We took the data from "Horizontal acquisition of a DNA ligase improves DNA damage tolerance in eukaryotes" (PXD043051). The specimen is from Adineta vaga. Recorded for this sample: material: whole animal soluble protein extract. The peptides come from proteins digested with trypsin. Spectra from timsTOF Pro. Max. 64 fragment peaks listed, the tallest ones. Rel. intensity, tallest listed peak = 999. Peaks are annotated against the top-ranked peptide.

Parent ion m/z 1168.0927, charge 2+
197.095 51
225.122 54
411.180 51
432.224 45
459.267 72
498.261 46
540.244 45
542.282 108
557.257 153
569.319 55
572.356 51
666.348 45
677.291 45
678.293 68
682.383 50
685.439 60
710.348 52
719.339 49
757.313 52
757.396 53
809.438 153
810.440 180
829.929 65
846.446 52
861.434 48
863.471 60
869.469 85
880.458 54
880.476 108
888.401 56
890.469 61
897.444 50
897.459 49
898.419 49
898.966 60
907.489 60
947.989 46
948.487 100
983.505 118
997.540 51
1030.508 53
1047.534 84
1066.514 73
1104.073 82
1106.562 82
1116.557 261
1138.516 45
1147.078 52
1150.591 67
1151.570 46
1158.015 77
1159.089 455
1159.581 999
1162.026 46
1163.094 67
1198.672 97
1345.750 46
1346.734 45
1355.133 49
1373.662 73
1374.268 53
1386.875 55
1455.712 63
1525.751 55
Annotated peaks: p-NH3++ (1159.581); p-H2O++ (1159.089); b5 (557.257); y18++ (1047.534); y19++ (1104.073); y4 (459.267); y6 (685.439); b2-NH3 (225.122); y13++ (757.396); y5 (572.356); b6-NH3 (677.291)
Best hit: QLEADHQITDFSQHIINIGR, 0.90
Monoisotopic mass: 2334.1717 Da
Error: -0.3 ppm
Matched intensity: 37%
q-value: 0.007
Protein: F-actin-capping protein subunit beta (EDS130_LOCUS4315, A0A813UAQ9)
Location: 203-222